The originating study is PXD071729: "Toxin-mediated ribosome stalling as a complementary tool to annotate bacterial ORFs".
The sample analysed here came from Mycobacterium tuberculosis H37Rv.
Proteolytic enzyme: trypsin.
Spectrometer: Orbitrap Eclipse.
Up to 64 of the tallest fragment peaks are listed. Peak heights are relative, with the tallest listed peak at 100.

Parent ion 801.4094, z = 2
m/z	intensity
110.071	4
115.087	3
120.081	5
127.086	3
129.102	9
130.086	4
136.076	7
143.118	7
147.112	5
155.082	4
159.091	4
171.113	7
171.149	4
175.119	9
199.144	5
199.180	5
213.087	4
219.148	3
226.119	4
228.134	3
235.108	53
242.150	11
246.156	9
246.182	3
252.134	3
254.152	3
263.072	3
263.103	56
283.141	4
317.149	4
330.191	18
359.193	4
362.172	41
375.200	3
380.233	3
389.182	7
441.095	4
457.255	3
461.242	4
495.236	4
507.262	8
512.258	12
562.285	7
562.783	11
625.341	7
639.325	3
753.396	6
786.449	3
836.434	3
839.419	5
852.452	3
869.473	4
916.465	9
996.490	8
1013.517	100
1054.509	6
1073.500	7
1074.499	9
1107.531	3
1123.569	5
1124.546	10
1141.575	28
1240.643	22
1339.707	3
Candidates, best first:
- DFVVQPYQIHEAR - 0.99
Modified residues: none | Calculated mass: 1600.7998 Da | Error: +2.8 ppm | Matched intensity: 75% | From protein: Indole-3-glycerol phosphate synthase (trpC, P9WFX7) | Residues: 120-132 | Species: Mycobacterium tuberculosis
Marked peaks:
110.071	4	H immonium
115.087	3	unknown
120.081	5	F immonium
127.086	3	unknown
129.102	9	unknown
130.086	4	unknown
136.076	7	Y immonium
143.118	7	unknown
147.112	5	unknown
155.082	4	unknown
159.091	4	unknown
171.113	7	unknown
171.149	4	internal VV-CO
175.119	9	y1
199.144	5	internal VV
199.180	5	unknown
213.087	4	unknown
219.148	3	unknown
226.119	4	internal QP
228.134	3	internal VQ
235.108	53	a2
242.150	11	internal QI
246.156	9	y2
246.182	3	unknown
252.134	3	unknown
254.152	3	unknown
263.072	3	unknown
263.103	56	b2
283.141	4	unknown
317.149	4	unknown
330.191	18	unknown
359.193	4	unknown
362.172	41	b3
375.200	3	y3
380.233	3	unknown
389.182	7	internal QPY
441.095	4	unknown
457.255	3	unknown
461.242	4	b4
495.236	4	y4-NH3
507.262	8	y8^2
512.258	12	y4
562.285	7	y9-H2O^2
562.783	11	y9-NH3^2
625.341	7	y5
639.325	3	internal PYQIH
753.396	6	y6
786.449	3	unknown
836.434	3	unknown
839.419	5	unknown
852.452	3	unknown
869.473	4	unknown
916.465	9	y7
996.490	8	y8-NH3
1013.517	100	y8
1054.509	6	unknown
1073.500	7	unknown
1074.499	9	unknown
1107.531	3	unknown
1123.569	5	y9-H2O
1124.546	10	y9-NH3
1141.575	28	y9
1240.643	22	y10
1339.707	3	y11